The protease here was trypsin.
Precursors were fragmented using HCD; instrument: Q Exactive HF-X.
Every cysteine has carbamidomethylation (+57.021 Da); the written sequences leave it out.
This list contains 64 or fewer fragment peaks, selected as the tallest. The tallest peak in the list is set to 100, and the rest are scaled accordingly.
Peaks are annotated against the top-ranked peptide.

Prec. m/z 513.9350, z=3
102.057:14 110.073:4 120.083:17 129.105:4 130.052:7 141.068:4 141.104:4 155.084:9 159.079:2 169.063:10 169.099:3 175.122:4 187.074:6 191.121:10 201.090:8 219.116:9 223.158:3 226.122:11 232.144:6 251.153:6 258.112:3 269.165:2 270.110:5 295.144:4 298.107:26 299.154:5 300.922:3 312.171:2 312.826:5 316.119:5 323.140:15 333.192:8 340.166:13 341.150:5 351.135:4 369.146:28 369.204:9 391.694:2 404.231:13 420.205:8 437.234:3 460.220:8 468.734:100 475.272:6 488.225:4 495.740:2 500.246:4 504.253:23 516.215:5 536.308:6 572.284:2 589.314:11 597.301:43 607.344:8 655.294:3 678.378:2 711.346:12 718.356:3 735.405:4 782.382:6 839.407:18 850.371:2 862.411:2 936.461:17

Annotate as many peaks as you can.
102.057 immonium E; 110.073 immonium H; 175.122 y1; 223.158 a2; 251.153 b2; 333.192 y3; 404.231 y4; 437.234 b3; 475.272 y5; 536.308 b4; 572.284 y6-NH3; 589.314 y6; 607.344 b5; 678.378 b6; 718.356 y7; 735.405 b7; 862.411 y9

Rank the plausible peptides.
HLWVAAGSENAAGTR (secure, 99%)
Likely interfering peptide: EGEAFAPGANPMHGR/3 at m/z 514.25, with 187.074 b2; 232.144 y2; 316.119 b3; 369.204 y3; 500.246 y4; 597.301 y5; 711.346 y6; 782.382 y7; 839.407 y8; 936.461 y9